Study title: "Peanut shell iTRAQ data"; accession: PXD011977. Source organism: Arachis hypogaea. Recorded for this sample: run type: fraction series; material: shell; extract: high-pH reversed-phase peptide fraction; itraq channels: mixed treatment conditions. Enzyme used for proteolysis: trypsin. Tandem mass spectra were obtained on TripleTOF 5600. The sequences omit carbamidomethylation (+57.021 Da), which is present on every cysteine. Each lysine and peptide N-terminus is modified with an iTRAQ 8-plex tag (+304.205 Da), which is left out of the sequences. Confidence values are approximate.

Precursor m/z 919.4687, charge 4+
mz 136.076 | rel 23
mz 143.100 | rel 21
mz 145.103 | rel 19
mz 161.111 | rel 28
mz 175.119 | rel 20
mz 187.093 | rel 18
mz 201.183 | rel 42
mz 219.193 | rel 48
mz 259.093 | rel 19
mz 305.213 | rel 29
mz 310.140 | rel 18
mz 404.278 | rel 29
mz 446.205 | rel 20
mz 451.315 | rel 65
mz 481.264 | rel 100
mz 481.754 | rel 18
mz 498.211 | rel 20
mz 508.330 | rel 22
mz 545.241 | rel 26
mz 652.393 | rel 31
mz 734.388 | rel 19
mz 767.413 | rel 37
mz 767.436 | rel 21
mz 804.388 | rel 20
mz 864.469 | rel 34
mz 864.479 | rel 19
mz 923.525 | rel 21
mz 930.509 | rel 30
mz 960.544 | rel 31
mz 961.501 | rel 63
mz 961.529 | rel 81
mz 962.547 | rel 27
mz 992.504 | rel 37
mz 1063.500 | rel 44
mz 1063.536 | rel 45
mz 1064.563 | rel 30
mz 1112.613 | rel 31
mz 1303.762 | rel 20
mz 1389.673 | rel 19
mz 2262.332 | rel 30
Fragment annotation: 305.213 intact tag, 310.140 PPN[+0.9840] internal, 404.278 b1, 451.315 y1, 481.264 y7(2+), 508.330 y2, 652.393 y4, 734.388 b4, 767.413 y5, 864.469 y6, 961.529 y7, 992.504 b7, 1063.536 b8, 1389.673 b12
Proposed peptide: VSQN[+0.9840]GSNAPGDGFAFFIAPTDTTIPPN[+0.9840]SGGK
Confidence in the match: 0.85
Runners-up: other (0.15)
PTMs: deamidation on N4 and deamidation on N27 | Molecular formula: C149[13C]14H248N40[15N]2O54 | Mass error: +2.6 ppm | Share of listed intensity explained: 44% | Measured neutral mass: 3673.846 Da